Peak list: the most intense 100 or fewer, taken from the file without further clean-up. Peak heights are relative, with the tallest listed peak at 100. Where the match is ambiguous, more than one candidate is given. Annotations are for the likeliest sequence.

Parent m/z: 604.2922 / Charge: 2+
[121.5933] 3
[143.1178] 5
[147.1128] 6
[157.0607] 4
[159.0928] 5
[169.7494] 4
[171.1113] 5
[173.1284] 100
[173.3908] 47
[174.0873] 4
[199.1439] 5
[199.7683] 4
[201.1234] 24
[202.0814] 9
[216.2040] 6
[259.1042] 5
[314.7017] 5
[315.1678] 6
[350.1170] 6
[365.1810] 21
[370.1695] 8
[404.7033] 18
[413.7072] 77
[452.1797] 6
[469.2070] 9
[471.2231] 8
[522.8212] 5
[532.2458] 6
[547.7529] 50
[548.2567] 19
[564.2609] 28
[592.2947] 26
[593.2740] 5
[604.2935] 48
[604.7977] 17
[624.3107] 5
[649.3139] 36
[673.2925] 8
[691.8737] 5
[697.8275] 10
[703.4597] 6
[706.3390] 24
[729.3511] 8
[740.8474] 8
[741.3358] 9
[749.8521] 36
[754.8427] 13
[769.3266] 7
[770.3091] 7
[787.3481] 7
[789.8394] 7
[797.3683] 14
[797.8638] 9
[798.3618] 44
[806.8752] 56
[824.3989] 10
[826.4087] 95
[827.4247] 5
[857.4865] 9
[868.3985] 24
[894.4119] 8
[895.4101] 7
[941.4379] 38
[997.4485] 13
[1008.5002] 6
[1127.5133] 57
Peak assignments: 147.1128 y(1) +K, 365.1810 y(3) +MS, 797.3683 y(9), 868.3985 y(10) +A, 997.4485 y(11) +E, 547.7529 y(12)^2+ +P, 729.3511 b(8), 604.2935 prec^2+, 548.2567 y(12)^2+ 13C, 604.7977 prec^2+ 13C
Best hit: LPEAGGFGGGMSK
Est. probability: 0.90
Mods: none | Calculated mass: 1206.5703 Da | Explained intensity: 18% | Bonds covered: 7 of 12 | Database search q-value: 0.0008 | Protein match: Glycosyl-4,4'-diaponeurosporenoate acyltransferase (FEAC_23840, A0A0D8FUH4) | Location: 64-76 | Taxon: Ferrimicrobium acidiphilum | Order taken from the database: G5-G8, M11-S12

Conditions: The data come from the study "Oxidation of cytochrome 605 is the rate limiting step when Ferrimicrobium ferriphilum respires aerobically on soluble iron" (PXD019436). Sample organism: Ferrimicrobium acidiphilum DSM 19497. Recorded for this sample: run type: fraction series; strain: DSM 19497; material: cells; fraction: basic reverse phase fraction 08. The enzyme used for digestion was trypsin. Instrument used: Orbitrap Fusion. Fragmentation used: HCD.